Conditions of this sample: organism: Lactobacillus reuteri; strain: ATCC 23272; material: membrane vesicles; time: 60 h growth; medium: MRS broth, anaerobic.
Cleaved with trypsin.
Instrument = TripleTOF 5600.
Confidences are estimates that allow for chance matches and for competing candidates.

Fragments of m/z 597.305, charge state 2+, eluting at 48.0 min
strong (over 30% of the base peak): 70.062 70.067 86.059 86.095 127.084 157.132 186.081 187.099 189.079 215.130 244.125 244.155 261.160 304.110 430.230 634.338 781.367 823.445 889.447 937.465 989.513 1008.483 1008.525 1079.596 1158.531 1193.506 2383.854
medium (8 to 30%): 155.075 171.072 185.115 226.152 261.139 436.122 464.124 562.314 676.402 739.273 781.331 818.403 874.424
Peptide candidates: {"IAGQFNTTVNK isolated at M+1": 0.90}
Elemental formula: C52H85N15O17 | Calculated mass: 1191.6248 Da | Source protein: Peptidoglycan hydrolase (Lreu_1853, A5VML7) | Precursor neutral mass: 1192.595 Da (M+1 peak)
Matched peaks: imm. L/I (86.095) | a_2 (157.132) | y_2-NH3 (244.125) | y_2 (261.160) | y_5 (562.314) | y_7 (823.445) | y_9 (1008.525)